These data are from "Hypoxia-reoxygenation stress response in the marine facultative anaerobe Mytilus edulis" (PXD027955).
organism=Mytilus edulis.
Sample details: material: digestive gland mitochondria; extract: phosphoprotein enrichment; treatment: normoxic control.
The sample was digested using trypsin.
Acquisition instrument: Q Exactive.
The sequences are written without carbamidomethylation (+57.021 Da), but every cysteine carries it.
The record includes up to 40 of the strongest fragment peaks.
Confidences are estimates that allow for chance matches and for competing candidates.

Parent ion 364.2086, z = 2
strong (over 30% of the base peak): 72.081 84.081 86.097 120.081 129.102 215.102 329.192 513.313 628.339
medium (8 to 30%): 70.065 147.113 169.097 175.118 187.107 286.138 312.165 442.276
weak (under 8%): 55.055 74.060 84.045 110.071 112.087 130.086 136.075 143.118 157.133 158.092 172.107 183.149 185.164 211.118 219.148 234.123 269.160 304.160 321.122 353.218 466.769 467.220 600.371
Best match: VDAIPGR
Estimated confidence: 99%
Mods: none
Chemical formula: C31H54N10O10
Monoisotopic mass: 726.4024 Da
Mass error: +0.3 ppm
Matched intensity: 66%
Bonds covered: 5 of 6
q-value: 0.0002
Measured neutral mass: 726.403 Da
Order not shown by the fragments: P5-G6
Labelled peaks:
70.065,immonium P
72.081,immonium V
86.097,immonium L/I
112.087,immonium R-NH3
158.092,y1-NH3
175.118,y1
187.107,a2
215.102,b2
286.138,b3
312.165,y3-NH3
329.192,y3
442.276,y4
513.313,y5
628.339,y6